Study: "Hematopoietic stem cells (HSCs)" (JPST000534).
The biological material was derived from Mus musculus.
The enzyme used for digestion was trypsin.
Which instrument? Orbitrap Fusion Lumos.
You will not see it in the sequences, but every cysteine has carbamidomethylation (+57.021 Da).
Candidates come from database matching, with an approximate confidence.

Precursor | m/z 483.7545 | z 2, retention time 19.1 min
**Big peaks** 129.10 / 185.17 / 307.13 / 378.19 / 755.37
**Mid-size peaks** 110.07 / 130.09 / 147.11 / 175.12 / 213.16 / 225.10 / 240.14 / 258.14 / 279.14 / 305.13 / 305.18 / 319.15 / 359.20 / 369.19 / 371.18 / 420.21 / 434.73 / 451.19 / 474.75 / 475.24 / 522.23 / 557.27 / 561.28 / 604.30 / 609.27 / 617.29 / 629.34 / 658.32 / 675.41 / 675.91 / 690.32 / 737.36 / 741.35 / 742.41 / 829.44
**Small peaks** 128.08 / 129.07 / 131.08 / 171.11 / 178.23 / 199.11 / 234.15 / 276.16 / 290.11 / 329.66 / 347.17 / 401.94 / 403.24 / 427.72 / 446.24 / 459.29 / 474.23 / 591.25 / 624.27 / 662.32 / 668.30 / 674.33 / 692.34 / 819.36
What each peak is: y1+ +K at 147.11, y4+ +GAQ at 403.24, y6+ +PE at 629.34, y7+ +L at 742.41, y8+ +S at 829.44, b2+ +HS at 225.10, b7+ at 692.34, y1-H2O+ at 129.10, y1-NH3+ at 130.09, y2-NH3+ at 258.14, b7-H2O+ at 674.33, parent-H2O++ at 474.75, parent-NH3++ at 475.24, imm. H at 110.07
Leading candidate: HSLPEGAQK
Posterior probability: 99%
Other candidates: none close
PTMs: none
Chemical formula: C41H67N13O14
Precursor mass error: +1.5 ppm
Matched intensity: 20%
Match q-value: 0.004
Protein match: Hemogen (Hemgn, Q9ERZ0)
Observed mass: 965.494 Da
Order not fixed by the main ion series: P4-E5, G6-A7